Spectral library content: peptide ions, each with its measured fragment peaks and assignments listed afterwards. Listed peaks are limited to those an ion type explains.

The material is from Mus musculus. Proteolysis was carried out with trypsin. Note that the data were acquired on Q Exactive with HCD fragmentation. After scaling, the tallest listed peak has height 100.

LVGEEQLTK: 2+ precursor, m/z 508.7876
72.0816 39 <immonium V>
84.0451 10 <immonium E-H2O>
84.0817 12 <immonium K-NH3>
86.0973 100 <immonium L/I>
101.0718 3 <immonium Q>
102.0559 4 <immonium E>
129.1029 13 <y1-H2O>
130.0869 3 <y1-NH3>
147.1133 11 <y1>
157.0976 4 <internal VG>
185.1656 59 <a2>
187.0721 8 <internal GE>
213.1609 11 <b2>
240.0978 2 <internal EQ-H2O>
242.1506 3 <internal QL>
248.1615 3 <y2>
258.1082 8 <internal EQ>
316.1151 2 <internal GEE>
361.2469 4 <y3>
489.3051 4 <y4>
804.4114 45 <y7>
903.4776 6 <y8>
Confidence in the match: 0.99